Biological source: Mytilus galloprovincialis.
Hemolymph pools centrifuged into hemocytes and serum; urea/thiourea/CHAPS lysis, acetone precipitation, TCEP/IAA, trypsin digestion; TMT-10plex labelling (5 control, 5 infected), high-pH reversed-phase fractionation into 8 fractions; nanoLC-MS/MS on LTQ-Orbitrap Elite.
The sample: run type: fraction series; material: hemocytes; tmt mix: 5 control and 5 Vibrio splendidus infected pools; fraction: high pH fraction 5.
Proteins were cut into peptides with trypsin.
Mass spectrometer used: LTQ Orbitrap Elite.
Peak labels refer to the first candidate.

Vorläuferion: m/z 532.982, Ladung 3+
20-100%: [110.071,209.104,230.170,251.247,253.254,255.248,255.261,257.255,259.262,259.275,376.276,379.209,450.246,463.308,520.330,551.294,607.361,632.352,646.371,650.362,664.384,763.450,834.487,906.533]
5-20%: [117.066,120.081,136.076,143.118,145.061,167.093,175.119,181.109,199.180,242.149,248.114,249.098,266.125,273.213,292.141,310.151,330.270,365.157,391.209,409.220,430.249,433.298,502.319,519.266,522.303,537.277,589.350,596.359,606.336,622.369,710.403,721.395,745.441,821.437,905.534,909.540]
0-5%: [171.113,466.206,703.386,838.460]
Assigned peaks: y1 +K[+229.1629] at 376.276; y2 +S at 463.308; y3 +G at 520.330; y4 +S at 607.361; y5 +G at 664.384; b2 +IQ at 242.149; b3 +H at 379.209; b4 +A at 450.246; b5 +T at 551.294; b6 +V at 650.362; b7 +L at 763.450; b8 +A at 834.487; y3-H2O at 502.319; y4-H2O at 589.350; y5-H2O at 646.371; b6-H2O at 632.352; b7-H2O at 745.441; a6 at 622.369; int(GS-CO) at 117.066; int(AV-CO) at 143.118; int(GS) at 145.061; int(AV) at 171.113; int(HA-CO) at 181.109; int(HA) at 209.104; int(QH) at 266.125; int(HAT-H2O) at 292.141; int(HAT) at 310.151; int(HATV) at 409.220; immonium H at 110.071; cleaved tag at 230.170
Peptide matches:
* IQHATVLAVGSGSK[+229.1629] (confidence 99%)
Modifications: a TMT 6/10/11-plex tag on K14
Theoretical neutral mass: 1595.9198 Da
Explained intensity: 54%
Backbone bonds with an ion: 12 of 13
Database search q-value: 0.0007
Protein match: 10 kDa heat shock protein, mitochondrial (MGAL_10B046844, A0A8B6GRZ3)
Protein positions: 40-53
Observed mass: 1595.924 Da